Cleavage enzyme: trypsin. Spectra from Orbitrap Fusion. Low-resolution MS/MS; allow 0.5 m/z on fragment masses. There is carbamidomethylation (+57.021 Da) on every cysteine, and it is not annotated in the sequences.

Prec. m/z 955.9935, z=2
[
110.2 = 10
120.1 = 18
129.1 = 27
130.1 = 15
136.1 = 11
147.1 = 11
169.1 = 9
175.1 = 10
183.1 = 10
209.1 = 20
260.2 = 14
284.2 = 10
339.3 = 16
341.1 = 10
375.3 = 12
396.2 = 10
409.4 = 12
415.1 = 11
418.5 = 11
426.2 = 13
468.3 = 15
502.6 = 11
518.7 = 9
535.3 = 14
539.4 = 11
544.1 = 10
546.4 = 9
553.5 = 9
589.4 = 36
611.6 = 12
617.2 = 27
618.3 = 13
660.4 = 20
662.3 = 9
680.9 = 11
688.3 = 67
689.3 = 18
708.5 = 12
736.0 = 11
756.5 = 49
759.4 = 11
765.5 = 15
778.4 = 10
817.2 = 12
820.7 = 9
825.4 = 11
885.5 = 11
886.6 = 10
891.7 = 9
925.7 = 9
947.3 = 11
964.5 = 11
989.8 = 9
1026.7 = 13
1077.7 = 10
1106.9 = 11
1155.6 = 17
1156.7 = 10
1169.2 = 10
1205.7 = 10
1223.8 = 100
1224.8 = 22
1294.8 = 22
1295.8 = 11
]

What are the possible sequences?
  TFCAHAPGAIEPLQSAIK [99%]

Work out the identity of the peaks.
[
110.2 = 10 imm. H
120.1 = 18 imm. F
129.1 = 27 y1-H2O
130.1 = 15 ?
136.1 = 11 ?
147.1 = 11 y1
169.1 = 9 ?
175.1 = 10 ?
183.1 = 10 ?
209.1 = 20 ?
260.2 = 14 y2
284.2 = 10 ?
339.3 = 16 ?
341.1 = 10 ?
375.3 = 12 ?
396.2 = 10 ?
409.4 = 12 ?
415.1 = 11 ?
418.5 = 11 ?
426.2 = 13 ?
468.3 = 15 ?
502.6 = 11 ?
518.7 = 9 ?
535.3 = 14 ?
539.4 = 11 ?
544.1 = 10 ?
546.4 = 9 y5
553.5 = 9 ?
589.4 = 36 a5
611.6 = 12 ?
617.2 = 27 b5
618.3 = 13 b5 iso1
660.4 = 20 a6
662.3 = 9 ?
680.9 = 11 ?
688.3 = 67 b6
689.3 = 18 b6 iso1
708.5 = 12 ?
736.0 = 11 ?
756.5 = 49 y7
759.4 = 11 ?
765.5 = 15 ?
778.4 = 10 ?
817.2 = 12 ?
820.7 = 9 ?
825.4 = 11 ?
885.5 = 11 y8
886.6 = 10 ?
891.7 = 9 ?
925.7 = 9 ?
947.3 = 11 prec-H2O++
964.5 = 11 ?
989.8 = 9 ?
1026.7 = 13 b10
1077.7 = 10 ?
1106.9 = 11 ?
1155.6 = 17 b11
1156.7 = 10 b11 iso1
1169.2 = 10 ?
1205.7 = 10 y12-H2O
1223.8 = 100 y12
1224.8 = 22 y12 iso1
1294.8 = 22 y13
1295.8 = 11 y13 iso1
]